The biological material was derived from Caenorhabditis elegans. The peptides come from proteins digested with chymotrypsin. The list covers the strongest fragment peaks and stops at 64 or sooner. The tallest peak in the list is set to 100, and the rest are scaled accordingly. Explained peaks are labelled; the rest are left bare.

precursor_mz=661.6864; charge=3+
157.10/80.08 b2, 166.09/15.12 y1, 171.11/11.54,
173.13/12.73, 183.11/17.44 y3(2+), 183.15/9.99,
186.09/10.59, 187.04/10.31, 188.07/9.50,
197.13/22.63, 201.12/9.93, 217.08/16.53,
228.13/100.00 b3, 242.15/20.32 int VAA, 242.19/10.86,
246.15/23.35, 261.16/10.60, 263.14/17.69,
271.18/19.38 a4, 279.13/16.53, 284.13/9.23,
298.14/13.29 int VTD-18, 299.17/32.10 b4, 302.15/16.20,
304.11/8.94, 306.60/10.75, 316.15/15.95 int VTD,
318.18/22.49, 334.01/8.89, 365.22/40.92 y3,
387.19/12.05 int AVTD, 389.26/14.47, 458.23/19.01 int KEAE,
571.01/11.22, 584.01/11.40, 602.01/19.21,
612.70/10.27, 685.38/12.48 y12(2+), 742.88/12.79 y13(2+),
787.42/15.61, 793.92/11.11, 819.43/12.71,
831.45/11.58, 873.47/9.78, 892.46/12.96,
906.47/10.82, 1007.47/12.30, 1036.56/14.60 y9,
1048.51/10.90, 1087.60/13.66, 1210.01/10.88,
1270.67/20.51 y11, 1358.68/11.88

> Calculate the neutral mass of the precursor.
The neutral mass is 1982.037 Da, from (m/z − 1.00728) × 3.

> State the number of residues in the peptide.
Length: 19 residues.

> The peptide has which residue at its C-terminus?
It is phenylalanine (F).

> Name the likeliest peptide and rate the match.
GVAAVTDVSFKEAETIKAF
Probability: 0.99

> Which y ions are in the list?
y1, y3, y9, y11, y12 and y13.

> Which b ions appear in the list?
b2, b3 and b4.

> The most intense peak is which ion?
Identity of m/z 228.13: b3 - the first 3 residues (GVA), charge 1+.

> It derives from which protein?
Large ribosomal subunit protein uL10 (rplp-0, Q93572), residues 250 to 268.